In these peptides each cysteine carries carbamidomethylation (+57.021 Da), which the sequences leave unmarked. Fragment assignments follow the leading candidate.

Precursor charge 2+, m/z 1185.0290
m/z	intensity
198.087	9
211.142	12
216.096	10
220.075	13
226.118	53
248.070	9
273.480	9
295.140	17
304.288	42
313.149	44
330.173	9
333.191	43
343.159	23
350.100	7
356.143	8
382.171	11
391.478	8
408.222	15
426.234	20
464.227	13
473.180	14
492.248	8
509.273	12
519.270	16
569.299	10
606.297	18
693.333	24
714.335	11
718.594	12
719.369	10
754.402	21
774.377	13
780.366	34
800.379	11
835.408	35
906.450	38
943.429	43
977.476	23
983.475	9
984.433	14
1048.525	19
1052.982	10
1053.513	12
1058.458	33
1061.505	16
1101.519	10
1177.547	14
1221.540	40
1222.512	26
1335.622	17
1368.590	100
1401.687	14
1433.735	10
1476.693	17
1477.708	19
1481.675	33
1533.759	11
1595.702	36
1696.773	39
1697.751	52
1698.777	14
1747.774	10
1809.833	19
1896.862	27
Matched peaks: 333.19 -> y2 +WK; 519.27 -> y3 +W; 606.30 -> y4 +S; 693.33 -> y5 +S; 780.37 -> y6 +S; 943.43 -> y7 +Y; 1058.46 -> y8 +D; 1368.59 -> y10 +FY; 1481.68 -> y11 +I; 1595.70 -> y12 +N; 1696.77 -> y13 +T; 1809.83 -> y14 +L; 1896.86 -> y15 +S; 1061.51 -> y17^2 +PQ; 248.07 -> b2 +CS; 473.18 -> b4 +PQ; 1052.98 -> y17-NH3^2; 983.48 -> b9-H2O; 984.43 -> b9-NH3; 220.08 -> a2; 198.09 -> internal QS-H2O; 216.10 -> internal QS; 226.12 -> internal PQ; 295.14 -> internal SPQ-H2O; 313.15 -> internal SPQ; 426.23 -> internal PQSL
Top candidate: CSPQSLTNIFYDYSSSWWK (high)
Modified residues: only the fixed ones
Formula: C109H149N25O33S
Theoretical neutral mass: 2368.0470 Da
Intensity explained: 52%
Backbone bonds with an ion: 14 of 18
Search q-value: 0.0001
Source protein: SAG-related sequence SRS57 (TGGT1_308020, A0A125YU72)
Residues: 263-281
Taxon: Toxoplasma gondii

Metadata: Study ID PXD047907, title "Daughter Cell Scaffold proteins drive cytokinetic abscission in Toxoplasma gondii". The sample under study is from Toxoplasma gondii GT1. The study characterises Daughter Cell Scaffold proteins (DCS1, DCS2, PP2A-B2/DCS3) needed for cytokinetic abscission in Toxoplasma gondii tachyzoites. HA-tagged auxin-degradable strains and the parental Tir1 strain were used in anti-HA co-immunoprecipitations, with input and bound fractions analysed by mass spectrometry to find interacting partners. Experimental condition: material: tachyzoites. Proteins were proteolysed with trypsin. The mass spectrometer was Q Exactive.